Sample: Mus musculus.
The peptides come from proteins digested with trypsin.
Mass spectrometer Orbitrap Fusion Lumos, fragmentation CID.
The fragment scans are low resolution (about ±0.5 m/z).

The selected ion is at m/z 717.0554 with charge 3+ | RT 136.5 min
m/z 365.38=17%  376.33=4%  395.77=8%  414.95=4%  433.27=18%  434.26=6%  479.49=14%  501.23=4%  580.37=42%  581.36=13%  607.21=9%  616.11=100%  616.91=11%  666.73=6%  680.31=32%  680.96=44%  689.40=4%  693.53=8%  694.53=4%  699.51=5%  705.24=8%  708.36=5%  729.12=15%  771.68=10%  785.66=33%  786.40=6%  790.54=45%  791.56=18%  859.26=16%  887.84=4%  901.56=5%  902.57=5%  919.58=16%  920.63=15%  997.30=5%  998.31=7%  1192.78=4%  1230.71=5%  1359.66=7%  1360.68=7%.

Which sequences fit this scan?
(tmt)-RDLDVEGTDEPIFGK(tmt)
ID confidence: very high

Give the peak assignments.
ion	m/z
b4^2	365.38
y1	376.33
y5^2	395.77
b5^2	414.95
y2	433.27
y2 iso1	434.26
b6^2	479.49
b2	501.23
y3	580.37
y3 iso1	581.36
b9-H2O^2 or b9-NH3^2	607.21
b9^2	616.11
b10^2	680.31
y4	693.53
y4 iso1	694.53
b11^2	729.12
b12^2	785.66
y5	790.54
y5 iso1	791.56
b13^2	859.26
y6-H2O	901.56
y6-NH3	902.57
y6	919.58
y9	1192.78
b9	1230.71
b10	1359.66
b10 iso1	1360.68

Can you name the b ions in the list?
b2, b4, b5, b6, b9, b10, b11, b12 and b13.

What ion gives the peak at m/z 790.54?
For m/z 790.54, the assignment is y5: the last 5 residues (PIFGK), charge 1+.

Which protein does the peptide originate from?
Exosome RNA helicase MTR4 (Mtrex, Q9CZU3), residues 62 to 76 (other genes whose proteins hold it: 1).